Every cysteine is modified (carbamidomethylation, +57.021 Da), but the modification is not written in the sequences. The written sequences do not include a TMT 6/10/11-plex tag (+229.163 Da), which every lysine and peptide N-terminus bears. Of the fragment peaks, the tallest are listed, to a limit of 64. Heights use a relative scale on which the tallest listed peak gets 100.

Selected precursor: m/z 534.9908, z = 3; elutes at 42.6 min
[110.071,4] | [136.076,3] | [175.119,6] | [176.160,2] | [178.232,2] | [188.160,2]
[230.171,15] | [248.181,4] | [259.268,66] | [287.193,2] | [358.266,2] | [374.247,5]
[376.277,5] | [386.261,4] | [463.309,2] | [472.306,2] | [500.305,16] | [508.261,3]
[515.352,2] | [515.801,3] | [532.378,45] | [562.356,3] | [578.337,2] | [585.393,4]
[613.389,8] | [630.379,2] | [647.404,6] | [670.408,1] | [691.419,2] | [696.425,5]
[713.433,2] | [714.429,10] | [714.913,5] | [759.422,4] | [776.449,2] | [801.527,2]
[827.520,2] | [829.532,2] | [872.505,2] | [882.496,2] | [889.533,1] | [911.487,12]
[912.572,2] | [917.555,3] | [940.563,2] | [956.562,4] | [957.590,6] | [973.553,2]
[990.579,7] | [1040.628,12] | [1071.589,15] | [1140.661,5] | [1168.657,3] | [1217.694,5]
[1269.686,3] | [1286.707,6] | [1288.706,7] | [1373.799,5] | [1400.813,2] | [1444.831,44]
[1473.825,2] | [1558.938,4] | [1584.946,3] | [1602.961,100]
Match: GVNITIEDKR (0.99)
Molecular formula: C64[13C]8H125N17[15N]2O21; Calculated mass: 1601.9507 Da; Matched intensity: 52%; Protein: DNA gyrase subunit B (gyrB, P05652); Taxon: Bacillus subtilis
Peak assignments:
ion	m/z
y1+	175.119
whole tag	230.171
b1+	287.193
a2+	358.266
b2+	386.261
a3+	472.306
b3+	500.305
y2-NH3+	515.352
y2+	532.378
a4+	585.393
b4+	613.389
y3-NH3+	630.379
y3+	647.404
b5-H2O+	696.425
b5+	714.429
y4-NH3+	759.422
y4+	776.449
b6+	827.520
y5-NH3+	872.505
y5+	889.533
b7+	956.562
y6-NH3+	973.553
y6+	990.579
b8+	1071.589
precursor+	1602.961

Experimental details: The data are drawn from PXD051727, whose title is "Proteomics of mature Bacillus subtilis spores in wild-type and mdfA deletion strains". The sample under study is from Bacillus subtilis PY79. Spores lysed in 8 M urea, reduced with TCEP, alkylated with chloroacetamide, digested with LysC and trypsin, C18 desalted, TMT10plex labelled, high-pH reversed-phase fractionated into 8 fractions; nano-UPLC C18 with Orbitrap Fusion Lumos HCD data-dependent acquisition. Proteins were proteolysed with trypsin.